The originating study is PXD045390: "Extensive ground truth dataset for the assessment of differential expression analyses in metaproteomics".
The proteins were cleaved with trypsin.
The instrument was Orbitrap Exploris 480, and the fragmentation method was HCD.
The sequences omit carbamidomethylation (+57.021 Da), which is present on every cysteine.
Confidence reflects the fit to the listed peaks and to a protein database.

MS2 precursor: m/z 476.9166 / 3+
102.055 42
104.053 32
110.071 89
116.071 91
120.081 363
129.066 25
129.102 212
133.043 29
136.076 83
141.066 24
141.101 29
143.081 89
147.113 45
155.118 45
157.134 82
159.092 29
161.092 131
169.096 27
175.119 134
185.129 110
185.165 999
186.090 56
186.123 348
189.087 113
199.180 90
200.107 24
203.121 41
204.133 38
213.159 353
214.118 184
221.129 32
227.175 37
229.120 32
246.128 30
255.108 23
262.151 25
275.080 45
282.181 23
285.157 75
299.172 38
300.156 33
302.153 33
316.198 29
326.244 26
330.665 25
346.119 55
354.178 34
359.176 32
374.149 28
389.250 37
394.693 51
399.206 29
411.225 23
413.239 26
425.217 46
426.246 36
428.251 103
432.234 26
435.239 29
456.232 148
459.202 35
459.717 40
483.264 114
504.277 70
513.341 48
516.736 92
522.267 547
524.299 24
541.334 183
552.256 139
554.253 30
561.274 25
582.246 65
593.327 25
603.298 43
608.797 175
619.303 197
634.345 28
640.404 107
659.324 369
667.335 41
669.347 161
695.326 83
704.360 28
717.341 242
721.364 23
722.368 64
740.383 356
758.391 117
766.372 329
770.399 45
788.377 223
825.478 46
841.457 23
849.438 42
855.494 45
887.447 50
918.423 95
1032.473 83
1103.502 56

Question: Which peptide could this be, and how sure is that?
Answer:
1. VIIANCVHPSYR [confident]

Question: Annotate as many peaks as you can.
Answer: {"110.071": "immonium H", "133.043": "immonium C(cam)", "136.076": "immonium Y", "157.134": "internal-IA-CO", "175.119": "y1", "185.129": "internal-IA", "185.165": "a2", "199.180": "internal-II-CO", "213.159": "b2", "227.175": "internal-II", "275.080": "internal-NC", "299.172": "internal-IAN", "326.244": "b3", "346.119": "internal-ANC", "374.149": "internal-NCV", "425.217": "y3", "459.202": "internal-IANC", "459.717": "y7^2", "516.736": "y8^2", "522.267": "y4", "552.256": "y9^2", "608.797": "y10^2", "619.303": "b11-NH3^2", "659.324": "y5", "740.383": "y6-H2O", "758.391": "y6", "918.423": "y7", "1032.473": "y8", "1103.502": "y9"}

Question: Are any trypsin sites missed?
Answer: Zero missed sites.

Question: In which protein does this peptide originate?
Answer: Coenzyme A transferase (pRL90030, Q1M8K6, Rhizobium johnstonii), residues 446 to 457 (other genes whose proteins hold it: 1).

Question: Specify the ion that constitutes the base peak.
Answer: Peak m/z 185.165 -> a2: the first 2 residues (VI), charge 1+, minus CO.